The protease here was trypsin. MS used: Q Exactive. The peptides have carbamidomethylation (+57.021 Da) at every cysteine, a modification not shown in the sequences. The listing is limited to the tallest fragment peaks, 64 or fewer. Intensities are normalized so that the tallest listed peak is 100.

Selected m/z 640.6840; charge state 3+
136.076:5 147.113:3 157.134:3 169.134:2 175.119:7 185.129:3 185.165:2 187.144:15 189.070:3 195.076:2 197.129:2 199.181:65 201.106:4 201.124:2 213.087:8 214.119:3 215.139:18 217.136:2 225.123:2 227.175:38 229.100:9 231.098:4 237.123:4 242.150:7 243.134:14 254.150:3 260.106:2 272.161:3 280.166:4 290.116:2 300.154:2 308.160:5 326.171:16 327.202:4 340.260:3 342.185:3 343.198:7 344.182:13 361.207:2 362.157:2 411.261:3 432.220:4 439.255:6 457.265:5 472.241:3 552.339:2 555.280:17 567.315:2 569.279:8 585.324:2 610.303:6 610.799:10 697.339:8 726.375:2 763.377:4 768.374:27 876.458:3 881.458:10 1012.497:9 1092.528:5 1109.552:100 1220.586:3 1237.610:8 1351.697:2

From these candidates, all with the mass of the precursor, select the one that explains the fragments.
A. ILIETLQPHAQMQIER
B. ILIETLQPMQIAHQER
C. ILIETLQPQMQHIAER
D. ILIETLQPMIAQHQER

D: ILIETLQPMIAQHQER. Count the b and y ions that match: 8 for A, 11 for B, 8 for C and 13 for D.

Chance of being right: 99%
Peak labels:
  175.119 y1
  432.220 y3
  569.279 y4
  697.339 y5
  768.374 y6
  881.458 y7
  1012.497 y8
  1109.552 y9
  555.280 y9++
  1237.610 y10
  726.375 y12++
  227.175 b2
  340.260 b3
  1092.528 y9-NH3
  1220.586 y10-NH3
  610.303 y10-H2O++
  610.799 y10-NH3++
  552.339 b5-H2O
  199.181 a2
  157.134 internal IA-CO
  185.129 internal IA
  187.144 internal TL-CO
  197.129 internal TL-H2O
  201.106 internal PM-CO
  213.087 internal ET-H2O
  215.139 internal TL
  225.123 internal IE-H2O
  229.100 internal PM
  231.098 internal ET
  242.150 internal LQ
  243.134 internal IE
  326.171 internal IET-H2O
  342.185 internal PMI
  343.198 internal TLQ
  344.182 internal IET
  457.265 internal LIET
  472.241 internal ETLQ